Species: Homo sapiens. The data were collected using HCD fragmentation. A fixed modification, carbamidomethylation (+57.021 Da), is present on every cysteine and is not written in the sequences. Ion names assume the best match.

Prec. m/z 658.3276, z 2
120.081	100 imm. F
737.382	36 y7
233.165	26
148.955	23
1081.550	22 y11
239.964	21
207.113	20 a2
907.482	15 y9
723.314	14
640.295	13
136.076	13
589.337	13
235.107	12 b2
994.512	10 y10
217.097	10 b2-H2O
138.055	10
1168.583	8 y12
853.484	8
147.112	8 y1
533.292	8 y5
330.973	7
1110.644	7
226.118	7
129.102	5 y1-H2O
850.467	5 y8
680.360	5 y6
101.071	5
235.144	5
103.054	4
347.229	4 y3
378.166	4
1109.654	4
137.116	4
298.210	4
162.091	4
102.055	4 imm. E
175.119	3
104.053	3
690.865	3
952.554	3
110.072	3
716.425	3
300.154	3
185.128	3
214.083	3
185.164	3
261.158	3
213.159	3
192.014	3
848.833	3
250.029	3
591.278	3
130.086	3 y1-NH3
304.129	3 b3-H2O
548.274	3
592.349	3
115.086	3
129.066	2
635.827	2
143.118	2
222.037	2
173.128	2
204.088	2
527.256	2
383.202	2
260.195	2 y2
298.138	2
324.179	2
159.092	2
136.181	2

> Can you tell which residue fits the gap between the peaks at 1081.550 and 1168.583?
Observed 87.033, residue mass 87.032, matched to serine (S).

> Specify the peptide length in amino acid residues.
Length: 13 residues.

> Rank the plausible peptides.
FSSSGIGFGESLK
How sure: very high, 99%
Runners-up: n/a